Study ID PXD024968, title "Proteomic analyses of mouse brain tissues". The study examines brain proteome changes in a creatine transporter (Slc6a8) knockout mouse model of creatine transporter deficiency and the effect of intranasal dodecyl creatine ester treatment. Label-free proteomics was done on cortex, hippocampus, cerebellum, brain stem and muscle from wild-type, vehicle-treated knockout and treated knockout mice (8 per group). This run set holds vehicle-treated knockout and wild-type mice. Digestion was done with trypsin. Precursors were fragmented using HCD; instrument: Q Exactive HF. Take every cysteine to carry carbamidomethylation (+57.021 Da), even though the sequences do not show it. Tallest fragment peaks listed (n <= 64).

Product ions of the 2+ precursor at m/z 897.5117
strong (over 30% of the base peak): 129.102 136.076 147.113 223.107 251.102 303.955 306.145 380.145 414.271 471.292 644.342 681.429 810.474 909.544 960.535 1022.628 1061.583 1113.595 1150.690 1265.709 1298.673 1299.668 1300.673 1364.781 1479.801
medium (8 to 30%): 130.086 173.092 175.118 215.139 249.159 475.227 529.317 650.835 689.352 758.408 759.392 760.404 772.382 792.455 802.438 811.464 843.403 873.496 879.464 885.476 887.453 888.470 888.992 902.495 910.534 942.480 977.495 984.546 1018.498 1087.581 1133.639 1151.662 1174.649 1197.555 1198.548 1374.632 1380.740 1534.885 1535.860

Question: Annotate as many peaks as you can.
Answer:
ion	m/z
y1 +K	147.113
y4 +PGI	414.271
y5 +G	471.292
y7 +PL	681.429
y8 +E	810.474
y9 +V	909.544
y10 +L	1022.628
y11 +Q	1150.690
y12 +D	1265.709
y13 +V	1364.781
y15 +GL	1534.885
b5	529.317
b6 +D	644.342
b8 +QL	885.476
b9 +V	984.546
b10 +E	1113.595
y1-H2O	129.102
y1-NH3	130.086
y8-H2O	792.455
parent-NH3++	888.992

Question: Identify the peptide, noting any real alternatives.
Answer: KMGLVDQLVEPLGPGIK - almost certain, 99%

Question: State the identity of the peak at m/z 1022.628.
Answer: m/z: 1022.628 | Ion: y10 | Description: the last 10 residues (LVEPLGPGIK), charge 1+